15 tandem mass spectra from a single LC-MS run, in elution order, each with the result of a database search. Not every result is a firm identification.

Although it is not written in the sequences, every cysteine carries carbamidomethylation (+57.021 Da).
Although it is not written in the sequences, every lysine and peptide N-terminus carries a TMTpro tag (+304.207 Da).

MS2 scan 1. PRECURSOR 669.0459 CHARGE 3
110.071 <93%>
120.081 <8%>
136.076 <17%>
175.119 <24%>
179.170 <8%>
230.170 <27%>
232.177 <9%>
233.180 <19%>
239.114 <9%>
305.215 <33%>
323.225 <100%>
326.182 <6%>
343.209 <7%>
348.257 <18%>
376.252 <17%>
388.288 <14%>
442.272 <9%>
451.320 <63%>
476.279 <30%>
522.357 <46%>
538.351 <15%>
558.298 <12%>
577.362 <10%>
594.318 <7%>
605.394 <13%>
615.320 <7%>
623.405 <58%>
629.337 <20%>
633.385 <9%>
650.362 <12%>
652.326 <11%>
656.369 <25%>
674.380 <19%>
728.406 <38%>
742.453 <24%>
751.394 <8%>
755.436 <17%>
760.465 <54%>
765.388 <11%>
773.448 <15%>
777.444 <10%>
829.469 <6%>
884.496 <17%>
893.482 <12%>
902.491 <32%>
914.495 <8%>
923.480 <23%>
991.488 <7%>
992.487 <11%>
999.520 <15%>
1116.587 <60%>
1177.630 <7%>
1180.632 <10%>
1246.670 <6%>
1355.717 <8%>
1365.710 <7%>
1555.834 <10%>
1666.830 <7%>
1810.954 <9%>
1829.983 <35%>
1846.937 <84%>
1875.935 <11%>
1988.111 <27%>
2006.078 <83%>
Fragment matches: none
Peptide candidates: no peptide assigned

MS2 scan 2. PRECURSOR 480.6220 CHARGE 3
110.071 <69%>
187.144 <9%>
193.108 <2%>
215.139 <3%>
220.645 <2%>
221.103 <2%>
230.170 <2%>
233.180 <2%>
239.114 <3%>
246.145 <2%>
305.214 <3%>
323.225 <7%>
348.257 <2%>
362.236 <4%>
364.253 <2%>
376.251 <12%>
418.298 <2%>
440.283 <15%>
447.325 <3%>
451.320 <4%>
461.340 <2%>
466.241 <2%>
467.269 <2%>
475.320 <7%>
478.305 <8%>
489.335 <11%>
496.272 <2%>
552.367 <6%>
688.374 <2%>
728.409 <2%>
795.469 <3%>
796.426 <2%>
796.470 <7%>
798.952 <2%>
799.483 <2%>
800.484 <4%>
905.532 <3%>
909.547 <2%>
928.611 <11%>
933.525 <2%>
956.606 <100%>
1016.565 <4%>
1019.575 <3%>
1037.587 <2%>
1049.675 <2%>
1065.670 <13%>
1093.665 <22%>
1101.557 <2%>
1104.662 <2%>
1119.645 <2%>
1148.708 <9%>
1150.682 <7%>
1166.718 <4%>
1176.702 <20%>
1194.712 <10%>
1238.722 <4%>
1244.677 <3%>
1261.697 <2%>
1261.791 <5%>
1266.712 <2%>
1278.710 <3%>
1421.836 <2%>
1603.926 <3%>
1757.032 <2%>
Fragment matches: none
Peptide candidates: none found

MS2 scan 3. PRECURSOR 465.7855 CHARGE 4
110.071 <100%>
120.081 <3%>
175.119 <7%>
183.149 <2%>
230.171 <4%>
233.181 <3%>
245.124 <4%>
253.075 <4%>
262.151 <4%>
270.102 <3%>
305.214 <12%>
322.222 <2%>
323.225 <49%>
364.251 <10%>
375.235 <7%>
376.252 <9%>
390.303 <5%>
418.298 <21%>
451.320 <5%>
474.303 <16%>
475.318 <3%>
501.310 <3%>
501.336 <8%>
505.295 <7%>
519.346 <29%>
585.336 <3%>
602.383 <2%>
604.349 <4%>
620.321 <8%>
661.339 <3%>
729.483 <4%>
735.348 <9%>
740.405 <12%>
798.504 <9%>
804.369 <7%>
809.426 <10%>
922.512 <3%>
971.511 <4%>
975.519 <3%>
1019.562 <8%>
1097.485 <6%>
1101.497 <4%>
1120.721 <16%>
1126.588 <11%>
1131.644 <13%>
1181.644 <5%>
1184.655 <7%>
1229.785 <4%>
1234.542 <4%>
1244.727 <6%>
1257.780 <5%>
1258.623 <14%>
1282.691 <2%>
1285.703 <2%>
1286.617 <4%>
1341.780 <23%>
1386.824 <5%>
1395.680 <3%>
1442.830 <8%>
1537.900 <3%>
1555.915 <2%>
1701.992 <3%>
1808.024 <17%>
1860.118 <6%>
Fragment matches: none
Peptide candidates: not identified

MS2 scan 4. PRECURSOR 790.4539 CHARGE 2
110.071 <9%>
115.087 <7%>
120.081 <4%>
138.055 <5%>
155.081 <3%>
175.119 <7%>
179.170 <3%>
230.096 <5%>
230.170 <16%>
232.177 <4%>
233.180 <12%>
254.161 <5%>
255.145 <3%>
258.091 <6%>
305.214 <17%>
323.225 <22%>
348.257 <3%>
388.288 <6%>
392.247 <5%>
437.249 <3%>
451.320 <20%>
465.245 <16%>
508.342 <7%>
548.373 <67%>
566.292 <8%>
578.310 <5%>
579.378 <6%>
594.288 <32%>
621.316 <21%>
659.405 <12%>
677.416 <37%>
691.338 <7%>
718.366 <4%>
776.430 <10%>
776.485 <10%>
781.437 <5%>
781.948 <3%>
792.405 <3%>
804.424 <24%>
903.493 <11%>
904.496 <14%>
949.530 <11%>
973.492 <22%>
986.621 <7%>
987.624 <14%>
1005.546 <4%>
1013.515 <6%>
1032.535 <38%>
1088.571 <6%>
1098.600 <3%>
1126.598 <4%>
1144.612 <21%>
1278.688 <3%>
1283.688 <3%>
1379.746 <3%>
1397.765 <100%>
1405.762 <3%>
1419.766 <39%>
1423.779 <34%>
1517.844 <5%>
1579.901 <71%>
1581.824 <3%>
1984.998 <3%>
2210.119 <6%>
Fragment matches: none
Peptide candidates: no confident match

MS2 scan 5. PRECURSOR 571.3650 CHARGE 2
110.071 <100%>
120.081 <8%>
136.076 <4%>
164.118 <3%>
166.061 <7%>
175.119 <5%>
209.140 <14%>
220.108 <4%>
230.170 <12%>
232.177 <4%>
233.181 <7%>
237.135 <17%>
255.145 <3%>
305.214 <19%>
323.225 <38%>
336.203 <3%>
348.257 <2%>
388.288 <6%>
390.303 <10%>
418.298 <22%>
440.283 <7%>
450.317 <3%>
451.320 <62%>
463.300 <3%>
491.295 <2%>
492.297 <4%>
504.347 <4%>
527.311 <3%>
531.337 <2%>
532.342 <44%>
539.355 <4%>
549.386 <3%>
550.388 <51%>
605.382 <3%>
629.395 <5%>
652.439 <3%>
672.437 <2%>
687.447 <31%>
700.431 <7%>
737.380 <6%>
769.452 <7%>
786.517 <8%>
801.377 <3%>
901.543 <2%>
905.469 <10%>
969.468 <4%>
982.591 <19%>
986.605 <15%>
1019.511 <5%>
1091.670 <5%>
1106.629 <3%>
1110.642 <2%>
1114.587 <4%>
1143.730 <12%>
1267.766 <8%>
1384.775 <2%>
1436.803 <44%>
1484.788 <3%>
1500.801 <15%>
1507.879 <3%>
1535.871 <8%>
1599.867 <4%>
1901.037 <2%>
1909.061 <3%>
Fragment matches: none
Peptide candidates: no reliable match

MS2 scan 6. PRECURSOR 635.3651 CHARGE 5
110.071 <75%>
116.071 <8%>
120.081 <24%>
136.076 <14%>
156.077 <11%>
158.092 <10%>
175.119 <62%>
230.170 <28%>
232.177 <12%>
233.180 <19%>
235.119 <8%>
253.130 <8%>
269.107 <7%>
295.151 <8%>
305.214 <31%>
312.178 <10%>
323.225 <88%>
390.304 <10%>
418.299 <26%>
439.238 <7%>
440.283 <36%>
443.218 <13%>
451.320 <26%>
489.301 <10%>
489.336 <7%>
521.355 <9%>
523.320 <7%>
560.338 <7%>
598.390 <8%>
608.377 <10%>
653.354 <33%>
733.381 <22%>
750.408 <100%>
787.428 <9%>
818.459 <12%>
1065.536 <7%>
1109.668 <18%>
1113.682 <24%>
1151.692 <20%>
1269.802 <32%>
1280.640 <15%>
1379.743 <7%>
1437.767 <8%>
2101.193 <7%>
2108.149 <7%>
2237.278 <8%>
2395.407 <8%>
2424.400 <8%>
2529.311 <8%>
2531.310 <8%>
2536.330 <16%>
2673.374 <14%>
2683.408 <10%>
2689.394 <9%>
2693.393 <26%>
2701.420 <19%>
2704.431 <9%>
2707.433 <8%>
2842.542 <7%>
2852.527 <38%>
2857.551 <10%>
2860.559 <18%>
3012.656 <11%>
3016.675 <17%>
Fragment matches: none
Peptide candidates: unknown

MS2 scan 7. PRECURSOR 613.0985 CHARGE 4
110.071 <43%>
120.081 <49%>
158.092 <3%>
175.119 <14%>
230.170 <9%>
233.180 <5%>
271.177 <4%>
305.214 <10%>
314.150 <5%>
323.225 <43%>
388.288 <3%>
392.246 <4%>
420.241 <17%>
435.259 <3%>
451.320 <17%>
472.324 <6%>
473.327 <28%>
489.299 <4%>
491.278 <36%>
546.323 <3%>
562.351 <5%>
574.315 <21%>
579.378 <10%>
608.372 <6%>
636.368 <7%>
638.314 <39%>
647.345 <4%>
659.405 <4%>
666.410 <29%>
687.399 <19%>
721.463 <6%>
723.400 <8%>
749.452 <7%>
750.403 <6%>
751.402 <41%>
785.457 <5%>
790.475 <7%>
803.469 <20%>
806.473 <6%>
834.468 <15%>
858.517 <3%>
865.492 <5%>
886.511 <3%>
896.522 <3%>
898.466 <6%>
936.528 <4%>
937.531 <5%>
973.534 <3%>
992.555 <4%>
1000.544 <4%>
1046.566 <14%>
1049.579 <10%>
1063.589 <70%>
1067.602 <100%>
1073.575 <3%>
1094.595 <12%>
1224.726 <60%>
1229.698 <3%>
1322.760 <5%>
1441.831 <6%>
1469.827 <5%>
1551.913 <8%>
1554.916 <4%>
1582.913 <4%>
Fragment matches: none
Peptide candidates: not identified

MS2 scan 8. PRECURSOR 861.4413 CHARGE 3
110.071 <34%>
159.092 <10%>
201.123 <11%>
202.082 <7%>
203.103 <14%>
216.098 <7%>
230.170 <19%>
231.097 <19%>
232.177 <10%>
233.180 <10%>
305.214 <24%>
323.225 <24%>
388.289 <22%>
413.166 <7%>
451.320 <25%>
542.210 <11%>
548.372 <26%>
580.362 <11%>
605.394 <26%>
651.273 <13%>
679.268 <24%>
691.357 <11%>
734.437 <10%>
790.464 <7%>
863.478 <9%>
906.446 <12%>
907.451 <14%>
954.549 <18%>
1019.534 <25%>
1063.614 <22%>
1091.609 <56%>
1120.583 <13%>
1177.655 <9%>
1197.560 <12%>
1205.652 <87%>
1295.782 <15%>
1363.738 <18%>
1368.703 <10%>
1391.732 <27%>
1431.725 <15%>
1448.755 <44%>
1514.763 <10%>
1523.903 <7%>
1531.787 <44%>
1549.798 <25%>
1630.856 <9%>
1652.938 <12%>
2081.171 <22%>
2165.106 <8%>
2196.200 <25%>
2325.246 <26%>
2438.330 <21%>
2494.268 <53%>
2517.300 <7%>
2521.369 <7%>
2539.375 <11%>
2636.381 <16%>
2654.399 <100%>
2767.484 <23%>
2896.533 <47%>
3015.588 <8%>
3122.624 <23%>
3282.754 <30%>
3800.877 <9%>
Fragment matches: none
Peptide candidates: not identified

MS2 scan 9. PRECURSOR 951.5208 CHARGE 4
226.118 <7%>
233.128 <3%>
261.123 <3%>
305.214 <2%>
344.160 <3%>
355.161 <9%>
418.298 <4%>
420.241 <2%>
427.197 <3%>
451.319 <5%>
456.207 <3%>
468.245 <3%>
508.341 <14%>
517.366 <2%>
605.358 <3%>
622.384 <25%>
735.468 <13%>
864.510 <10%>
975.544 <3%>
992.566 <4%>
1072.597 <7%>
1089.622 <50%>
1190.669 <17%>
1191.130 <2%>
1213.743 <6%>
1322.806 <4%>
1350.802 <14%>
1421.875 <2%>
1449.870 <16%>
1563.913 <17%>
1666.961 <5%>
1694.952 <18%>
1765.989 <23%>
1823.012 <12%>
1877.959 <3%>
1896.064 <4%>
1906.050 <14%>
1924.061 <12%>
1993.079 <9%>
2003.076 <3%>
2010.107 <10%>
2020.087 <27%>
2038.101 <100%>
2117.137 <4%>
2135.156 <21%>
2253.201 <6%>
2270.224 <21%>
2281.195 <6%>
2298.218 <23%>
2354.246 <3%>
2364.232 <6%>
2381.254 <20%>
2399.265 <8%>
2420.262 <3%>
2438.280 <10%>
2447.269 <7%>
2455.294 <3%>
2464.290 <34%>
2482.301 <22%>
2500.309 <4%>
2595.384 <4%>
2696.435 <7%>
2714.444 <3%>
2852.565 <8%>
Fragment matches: none
Peptide candidates: no peptide assigned

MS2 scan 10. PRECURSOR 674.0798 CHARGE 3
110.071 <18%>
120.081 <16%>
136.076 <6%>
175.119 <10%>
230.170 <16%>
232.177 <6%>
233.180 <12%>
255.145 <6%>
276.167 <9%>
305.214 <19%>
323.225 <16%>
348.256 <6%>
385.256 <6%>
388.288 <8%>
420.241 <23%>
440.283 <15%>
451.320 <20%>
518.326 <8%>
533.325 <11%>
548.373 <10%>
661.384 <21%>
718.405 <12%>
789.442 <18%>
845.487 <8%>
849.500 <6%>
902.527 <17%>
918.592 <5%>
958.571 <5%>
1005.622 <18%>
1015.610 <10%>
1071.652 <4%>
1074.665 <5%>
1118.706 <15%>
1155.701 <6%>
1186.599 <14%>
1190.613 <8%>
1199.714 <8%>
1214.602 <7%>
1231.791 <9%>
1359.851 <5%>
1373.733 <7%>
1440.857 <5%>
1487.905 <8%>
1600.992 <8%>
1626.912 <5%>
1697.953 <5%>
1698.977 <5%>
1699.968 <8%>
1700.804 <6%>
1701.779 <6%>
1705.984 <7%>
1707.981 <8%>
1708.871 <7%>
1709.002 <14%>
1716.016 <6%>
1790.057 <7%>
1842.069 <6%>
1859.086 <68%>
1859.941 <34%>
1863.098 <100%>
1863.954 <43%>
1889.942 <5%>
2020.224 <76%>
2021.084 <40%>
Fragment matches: none
Peptide candidates: unassigned

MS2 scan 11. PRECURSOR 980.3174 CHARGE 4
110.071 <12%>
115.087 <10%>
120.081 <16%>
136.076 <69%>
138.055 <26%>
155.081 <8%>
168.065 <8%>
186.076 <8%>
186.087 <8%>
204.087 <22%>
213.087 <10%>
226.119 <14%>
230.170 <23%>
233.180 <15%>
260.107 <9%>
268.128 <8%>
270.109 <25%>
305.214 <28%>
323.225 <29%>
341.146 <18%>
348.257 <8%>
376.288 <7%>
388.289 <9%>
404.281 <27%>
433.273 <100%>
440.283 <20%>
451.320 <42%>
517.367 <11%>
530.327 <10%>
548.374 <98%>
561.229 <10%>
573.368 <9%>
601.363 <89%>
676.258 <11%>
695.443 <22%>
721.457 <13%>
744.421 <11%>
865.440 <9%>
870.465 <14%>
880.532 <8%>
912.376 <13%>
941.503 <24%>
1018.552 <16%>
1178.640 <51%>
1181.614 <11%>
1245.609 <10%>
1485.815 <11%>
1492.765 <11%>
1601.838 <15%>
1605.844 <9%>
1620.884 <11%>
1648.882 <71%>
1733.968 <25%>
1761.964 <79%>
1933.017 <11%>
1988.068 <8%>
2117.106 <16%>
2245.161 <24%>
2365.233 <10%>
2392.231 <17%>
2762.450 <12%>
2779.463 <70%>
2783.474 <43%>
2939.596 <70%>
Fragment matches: none
Peptide candidates: unassigned

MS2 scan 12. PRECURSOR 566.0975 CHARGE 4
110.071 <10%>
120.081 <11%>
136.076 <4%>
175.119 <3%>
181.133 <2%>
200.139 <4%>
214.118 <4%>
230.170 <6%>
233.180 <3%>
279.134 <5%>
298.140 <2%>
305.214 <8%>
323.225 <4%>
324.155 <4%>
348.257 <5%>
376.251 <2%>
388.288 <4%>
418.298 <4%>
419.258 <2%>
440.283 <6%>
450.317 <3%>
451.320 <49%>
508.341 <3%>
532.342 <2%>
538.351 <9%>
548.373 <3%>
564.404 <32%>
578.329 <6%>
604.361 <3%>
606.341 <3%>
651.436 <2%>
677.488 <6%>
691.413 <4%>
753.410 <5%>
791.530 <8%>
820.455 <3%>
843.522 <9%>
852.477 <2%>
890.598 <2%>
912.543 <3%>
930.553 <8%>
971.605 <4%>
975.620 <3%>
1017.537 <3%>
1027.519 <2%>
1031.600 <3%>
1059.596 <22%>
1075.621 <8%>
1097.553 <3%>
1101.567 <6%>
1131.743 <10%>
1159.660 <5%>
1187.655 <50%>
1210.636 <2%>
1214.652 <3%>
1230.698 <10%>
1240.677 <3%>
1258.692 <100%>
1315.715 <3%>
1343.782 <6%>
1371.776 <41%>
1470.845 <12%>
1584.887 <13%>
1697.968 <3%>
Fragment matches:
120.081: immonium F
305.214: intact tag
451.320: y1
564.404: y2
677.488: y3
791.530: y4
1031.600: y6-NH3
1470.845: b7
1584.887: b8
1697.968: b9
Peptide candidates:
1) SLKEFQENIIK (confidence 0.75)

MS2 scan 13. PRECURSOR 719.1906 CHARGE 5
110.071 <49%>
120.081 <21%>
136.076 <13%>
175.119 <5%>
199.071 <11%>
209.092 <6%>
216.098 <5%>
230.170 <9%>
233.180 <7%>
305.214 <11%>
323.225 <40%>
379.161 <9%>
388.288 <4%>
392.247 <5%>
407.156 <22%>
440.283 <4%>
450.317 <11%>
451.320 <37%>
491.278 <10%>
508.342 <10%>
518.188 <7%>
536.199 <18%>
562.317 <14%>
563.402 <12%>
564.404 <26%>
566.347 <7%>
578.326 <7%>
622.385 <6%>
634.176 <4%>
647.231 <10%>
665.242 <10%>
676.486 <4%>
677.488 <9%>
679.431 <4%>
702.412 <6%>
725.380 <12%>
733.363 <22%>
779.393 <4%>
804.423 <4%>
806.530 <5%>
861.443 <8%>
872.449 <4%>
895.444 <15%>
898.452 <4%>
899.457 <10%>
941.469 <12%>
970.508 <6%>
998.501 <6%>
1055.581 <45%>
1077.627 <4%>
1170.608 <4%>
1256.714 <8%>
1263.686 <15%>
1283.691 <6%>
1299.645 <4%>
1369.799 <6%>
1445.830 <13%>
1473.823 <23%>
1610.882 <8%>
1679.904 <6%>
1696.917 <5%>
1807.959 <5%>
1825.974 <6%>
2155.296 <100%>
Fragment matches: none
Peptide candidates: no peptide assigned

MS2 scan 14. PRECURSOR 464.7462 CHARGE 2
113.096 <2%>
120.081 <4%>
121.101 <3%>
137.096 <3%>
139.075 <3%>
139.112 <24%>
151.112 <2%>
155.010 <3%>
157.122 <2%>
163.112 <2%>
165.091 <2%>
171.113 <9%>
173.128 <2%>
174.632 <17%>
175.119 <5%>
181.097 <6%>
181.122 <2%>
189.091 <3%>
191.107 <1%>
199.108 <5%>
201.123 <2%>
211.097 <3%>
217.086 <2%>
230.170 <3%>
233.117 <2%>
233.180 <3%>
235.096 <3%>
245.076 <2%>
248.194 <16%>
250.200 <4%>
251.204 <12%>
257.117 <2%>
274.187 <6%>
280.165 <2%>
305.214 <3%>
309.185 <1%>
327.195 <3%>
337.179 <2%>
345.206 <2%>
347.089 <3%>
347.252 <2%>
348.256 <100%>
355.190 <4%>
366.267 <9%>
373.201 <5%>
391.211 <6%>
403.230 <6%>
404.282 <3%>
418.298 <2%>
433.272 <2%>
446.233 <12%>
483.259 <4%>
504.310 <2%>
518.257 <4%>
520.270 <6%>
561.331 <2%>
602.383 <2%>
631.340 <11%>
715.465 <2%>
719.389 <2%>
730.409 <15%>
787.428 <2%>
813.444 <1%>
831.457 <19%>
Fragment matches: none
Peptide candidates: not identified

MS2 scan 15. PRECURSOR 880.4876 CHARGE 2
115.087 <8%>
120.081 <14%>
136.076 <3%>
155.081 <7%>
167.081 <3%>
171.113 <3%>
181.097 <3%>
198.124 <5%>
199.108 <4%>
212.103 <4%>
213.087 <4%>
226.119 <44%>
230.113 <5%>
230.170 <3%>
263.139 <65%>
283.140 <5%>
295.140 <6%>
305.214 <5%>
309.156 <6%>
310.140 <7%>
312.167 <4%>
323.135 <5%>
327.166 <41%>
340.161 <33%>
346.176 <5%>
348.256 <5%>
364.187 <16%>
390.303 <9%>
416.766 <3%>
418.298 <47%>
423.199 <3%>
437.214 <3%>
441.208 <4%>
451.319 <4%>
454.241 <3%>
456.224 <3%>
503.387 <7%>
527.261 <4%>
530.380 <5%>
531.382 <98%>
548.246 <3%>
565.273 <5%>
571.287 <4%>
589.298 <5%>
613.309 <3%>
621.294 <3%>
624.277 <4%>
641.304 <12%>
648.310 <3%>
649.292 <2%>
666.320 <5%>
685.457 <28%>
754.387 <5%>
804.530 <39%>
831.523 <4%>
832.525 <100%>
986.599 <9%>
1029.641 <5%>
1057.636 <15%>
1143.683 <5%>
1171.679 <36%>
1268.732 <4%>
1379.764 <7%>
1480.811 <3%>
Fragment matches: none
Peptide candidates: none found

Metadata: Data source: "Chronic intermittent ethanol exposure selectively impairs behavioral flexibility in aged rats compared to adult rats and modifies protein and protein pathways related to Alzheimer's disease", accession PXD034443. Sample source (organism): Rattus norvegicus. Sample details: material: hippocampus; time: aged (70 weeks old at start); tmt mix: ethanol gavage and water gavage rats; fraction: 20. Protein cleavage by trypsin. Spectra from Q Exactive HF.